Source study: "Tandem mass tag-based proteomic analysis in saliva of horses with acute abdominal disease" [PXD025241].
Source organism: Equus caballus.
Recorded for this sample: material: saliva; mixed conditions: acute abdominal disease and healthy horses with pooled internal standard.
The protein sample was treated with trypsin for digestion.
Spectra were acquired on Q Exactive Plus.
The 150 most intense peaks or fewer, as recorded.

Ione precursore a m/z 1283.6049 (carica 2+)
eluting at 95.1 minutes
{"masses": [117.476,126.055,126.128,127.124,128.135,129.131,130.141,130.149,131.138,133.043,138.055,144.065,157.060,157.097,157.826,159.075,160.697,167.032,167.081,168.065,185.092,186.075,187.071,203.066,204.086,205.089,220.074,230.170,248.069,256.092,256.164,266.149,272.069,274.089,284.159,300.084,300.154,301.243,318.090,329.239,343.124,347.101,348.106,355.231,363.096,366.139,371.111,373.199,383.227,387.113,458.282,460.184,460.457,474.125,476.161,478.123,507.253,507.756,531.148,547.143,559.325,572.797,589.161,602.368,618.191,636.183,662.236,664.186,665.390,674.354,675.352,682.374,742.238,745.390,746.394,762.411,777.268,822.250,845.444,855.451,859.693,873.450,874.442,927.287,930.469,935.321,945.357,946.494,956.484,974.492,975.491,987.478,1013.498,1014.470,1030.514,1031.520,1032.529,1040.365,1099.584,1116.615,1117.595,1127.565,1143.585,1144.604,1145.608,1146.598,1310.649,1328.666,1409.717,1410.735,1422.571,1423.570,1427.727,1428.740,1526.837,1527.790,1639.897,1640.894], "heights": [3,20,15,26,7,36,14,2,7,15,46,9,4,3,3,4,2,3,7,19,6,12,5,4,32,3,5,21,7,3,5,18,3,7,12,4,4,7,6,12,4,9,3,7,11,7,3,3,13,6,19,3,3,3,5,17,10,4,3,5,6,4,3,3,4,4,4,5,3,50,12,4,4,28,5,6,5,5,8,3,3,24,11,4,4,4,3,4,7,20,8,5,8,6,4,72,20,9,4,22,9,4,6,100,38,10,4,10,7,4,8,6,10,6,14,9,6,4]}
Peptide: [+229.1629]-VETDAQTGLPSVVLGEC[+57.0215]SDDSAS (99%)
Modified residues: a TMT 6/10/11-plex tag on the N-terminus and carbamidomethylation on C17; Formula: C102[13C]4H173N26[15N]O44S; Monoisotopic mass: 2565.1955 Da; Explained intensity: 66%; Precursor neutral mass: 2565.195 Da
What each peak is: {"126.128": "reporter", "127.124": "reporter", "128.135": "reporter", "129.131": "reporter", "130.141": "reporter", "131.138": "reporter", "133.043": "C(cam) immonium", "157.097": "int. PS-CO", "159.075": "y2-H2O", "167.081": "int. PS-H2O", "185.092": "int. PS", "187.071": "int. DA", "203.066": "int. SD", "220.074": "int. C[+57.0215]S-CO", "230.170": "whole tag", "248.069": "int. C[+57.0215]S", "266.149": "int. PSV-H2O", "284.159": "int. PSV", "300.084": "int. SDD-H2O", "300.154": "int. LGE", "301.243": "a1", "318.090": "int. SDD", "329.239": "b1", "347.101": "int. GEC[+57.0215]", "348.106": "int. GEC[+57.0215] isotope", "363.096": "int. C[+57.0215]SD", "383.227": "int. PSVV", "458.282": "b2", "460.184": "int. LGEC[+57.0215]", "476.161": "y5-H2O", "478.123": "int. C[+57.0215]SDD", "559.325": "b3", "674.354": "b4", "675.352": "b4 isotope", "745.390": "b5", "746.394": "b5 isotope", "855.451": "b6-H2O", "873.450": "b6", "927.287": "y9", "956.484": "b7-H2O", "974.492": "b7", "975.491": "b7 isotope", "1013.498": "b8-H2O", "1031.520": "b8", "1032.529": "b8 isotope", "1040.365": "y10", "1127.565": "b9-NH3", "1144.604": "b9", "1145.608": "b9 isotope", "1328.666": "b11", "1409.717": "b12-H2O", "1427.727": "b12", "1428.740": "b12 isotope", "1526.837": "b13", "1639.897": "b14", "1640.894": "b14 isotope"}